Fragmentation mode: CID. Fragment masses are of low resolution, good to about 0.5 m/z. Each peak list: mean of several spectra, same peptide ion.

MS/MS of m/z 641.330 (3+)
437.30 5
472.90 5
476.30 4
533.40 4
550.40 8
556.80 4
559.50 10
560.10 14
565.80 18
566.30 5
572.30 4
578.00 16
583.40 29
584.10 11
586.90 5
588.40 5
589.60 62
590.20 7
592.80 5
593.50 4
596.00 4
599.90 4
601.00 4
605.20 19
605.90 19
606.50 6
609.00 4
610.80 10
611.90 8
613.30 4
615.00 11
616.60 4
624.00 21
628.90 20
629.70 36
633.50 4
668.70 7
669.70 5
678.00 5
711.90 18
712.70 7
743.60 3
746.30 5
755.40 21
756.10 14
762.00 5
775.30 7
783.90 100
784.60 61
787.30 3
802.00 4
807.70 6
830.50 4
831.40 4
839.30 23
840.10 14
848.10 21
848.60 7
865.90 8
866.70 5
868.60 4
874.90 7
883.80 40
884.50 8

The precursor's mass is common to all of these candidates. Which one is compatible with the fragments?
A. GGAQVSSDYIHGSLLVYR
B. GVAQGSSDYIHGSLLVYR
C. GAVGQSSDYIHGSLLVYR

Best fit: B
Count the b and y ions that match: 12 for A, 14 for B and 12 for C.

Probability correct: 0.99
Peak labels:
437.30	y3
550.40	y4
565.80	y15+++
578.00	b12-H2O++
589.60	y16+++
610.80	y10++
711.90	y12++
755.40	y13++
783.90	y14++
848.10	y15++
883.80	y16++